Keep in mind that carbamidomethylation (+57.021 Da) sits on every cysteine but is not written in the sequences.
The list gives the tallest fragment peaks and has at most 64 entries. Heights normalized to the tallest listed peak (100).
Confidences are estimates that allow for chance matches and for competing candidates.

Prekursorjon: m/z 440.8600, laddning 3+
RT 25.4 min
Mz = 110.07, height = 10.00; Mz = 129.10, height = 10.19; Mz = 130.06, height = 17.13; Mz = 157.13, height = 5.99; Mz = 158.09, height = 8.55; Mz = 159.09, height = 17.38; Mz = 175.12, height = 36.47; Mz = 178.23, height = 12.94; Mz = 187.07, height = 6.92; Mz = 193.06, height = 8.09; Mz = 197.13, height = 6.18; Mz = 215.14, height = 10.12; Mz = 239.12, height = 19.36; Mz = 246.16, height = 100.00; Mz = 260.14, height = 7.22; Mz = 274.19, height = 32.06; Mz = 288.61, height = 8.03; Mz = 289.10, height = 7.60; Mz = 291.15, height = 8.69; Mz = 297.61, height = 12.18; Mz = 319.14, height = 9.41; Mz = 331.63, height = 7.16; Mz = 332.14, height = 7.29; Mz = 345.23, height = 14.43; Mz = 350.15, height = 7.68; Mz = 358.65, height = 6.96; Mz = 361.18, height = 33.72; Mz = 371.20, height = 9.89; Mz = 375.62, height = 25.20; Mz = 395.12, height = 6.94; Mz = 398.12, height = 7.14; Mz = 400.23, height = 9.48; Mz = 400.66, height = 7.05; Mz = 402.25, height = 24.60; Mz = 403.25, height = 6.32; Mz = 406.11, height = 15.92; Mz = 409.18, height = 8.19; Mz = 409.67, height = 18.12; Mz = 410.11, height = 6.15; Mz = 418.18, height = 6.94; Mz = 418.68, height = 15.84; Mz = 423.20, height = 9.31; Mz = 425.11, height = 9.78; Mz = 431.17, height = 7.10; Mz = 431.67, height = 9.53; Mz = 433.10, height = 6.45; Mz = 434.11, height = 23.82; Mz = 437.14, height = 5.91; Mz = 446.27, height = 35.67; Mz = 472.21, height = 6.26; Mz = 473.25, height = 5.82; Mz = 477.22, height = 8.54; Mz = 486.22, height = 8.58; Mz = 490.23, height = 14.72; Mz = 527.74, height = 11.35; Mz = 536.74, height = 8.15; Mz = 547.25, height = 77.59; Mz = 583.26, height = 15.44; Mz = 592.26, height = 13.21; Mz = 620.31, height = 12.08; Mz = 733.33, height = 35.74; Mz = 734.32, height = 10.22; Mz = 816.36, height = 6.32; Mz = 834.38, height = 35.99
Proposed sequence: M[Oxidation]TTHTWGEDAR 99%
Mods: oxidation on M1
Theoretical neutral mass: 1319.5564 Da
Precursor mass error: +1.3 ppm
Cleavages seen: 9 of 10
Protein's organism: Mus musculus
Peptide ends: one end was not made by the enzyme
Residues whose order the peaks leave open: M1-T2
Matched peaks:
immonium H: 110.07
y1-NH3: 158.09
immonium W: 159.09
y1: 175.12
internal GE: 187.07
internal TH: 239.12
y2: 246.16
y6-NH3(2+): 358.65
y3: 361.18
y7-NH3(2+): 409.18
y4-H2O: 472.21
y8-H2O(2+): 477.22
y8(2+): 486.22
y4: 490.23
y9-H2O(2+): 527.74
y9(2+): 536.74
y5: 547.25
y6: 733.33
y7-H2O: 816.36
y7: 834.38

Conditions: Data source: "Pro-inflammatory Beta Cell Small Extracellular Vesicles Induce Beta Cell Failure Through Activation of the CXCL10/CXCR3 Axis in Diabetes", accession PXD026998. Sample from Mus musculus. Conditions of this sample: strain: MIN6; material: small extracellular vesicles from beta cells. Digestion was done with trypsin. Instrument: Orbitrap Fusion Lumos (fragmentation by HCD).